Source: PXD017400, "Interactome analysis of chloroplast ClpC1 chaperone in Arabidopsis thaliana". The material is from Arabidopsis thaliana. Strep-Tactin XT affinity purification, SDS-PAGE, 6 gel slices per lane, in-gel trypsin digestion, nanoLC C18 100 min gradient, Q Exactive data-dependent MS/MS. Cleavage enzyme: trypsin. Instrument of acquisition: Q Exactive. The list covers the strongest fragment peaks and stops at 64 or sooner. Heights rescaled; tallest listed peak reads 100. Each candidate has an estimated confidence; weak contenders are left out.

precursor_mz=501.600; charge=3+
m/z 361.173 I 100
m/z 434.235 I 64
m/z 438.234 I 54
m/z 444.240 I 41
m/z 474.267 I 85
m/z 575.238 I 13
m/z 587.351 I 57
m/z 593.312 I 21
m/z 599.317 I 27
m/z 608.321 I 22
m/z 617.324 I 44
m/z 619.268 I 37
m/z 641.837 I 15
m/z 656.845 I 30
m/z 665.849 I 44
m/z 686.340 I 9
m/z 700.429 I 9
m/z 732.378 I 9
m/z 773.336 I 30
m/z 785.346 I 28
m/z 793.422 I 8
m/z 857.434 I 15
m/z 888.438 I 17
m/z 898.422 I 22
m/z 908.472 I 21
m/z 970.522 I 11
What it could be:
  TAPPDLPSLLLDAR with an aluminium ion in place of three protons (+23.958 Da) (unlocalised) - possible
Ion assignments:
- y12^3+, 444.240
- y4, 474.267
- y5, 587.351
- y11-18^2+, 608.321
- y11^2+, 617.324
- b6, 619.268
- y12-18^2+, 656.845
- y12^2+, 665.849
- y6, 700.429
- b8-18, 785.346
- b9-18, 898.422